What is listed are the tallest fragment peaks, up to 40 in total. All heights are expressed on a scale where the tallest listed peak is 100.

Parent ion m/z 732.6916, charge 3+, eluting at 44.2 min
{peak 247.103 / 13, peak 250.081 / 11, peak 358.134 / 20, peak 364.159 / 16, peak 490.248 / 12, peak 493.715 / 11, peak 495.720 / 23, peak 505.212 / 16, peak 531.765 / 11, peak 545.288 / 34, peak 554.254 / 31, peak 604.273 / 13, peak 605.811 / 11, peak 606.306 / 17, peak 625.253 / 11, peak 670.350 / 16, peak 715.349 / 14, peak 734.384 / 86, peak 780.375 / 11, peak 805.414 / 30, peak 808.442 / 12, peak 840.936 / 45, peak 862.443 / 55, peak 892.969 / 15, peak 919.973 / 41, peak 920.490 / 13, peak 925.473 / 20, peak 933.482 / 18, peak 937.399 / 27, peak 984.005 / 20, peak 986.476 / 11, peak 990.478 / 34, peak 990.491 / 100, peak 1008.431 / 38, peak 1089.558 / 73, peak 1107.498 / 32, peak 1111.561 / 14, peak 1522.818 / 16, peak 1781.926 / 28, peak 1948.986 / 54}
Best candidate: no peptide assigned

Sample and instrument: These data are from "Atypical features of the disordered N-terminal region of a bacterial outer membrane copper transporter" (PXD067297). Origin (species): Caulobacter vibrioides NA1000. Recorded for this sample: strain: NA1000; medium: PYE. Digestion enzyme: trypsin. Instrument for these spectra: timsTOF Pro.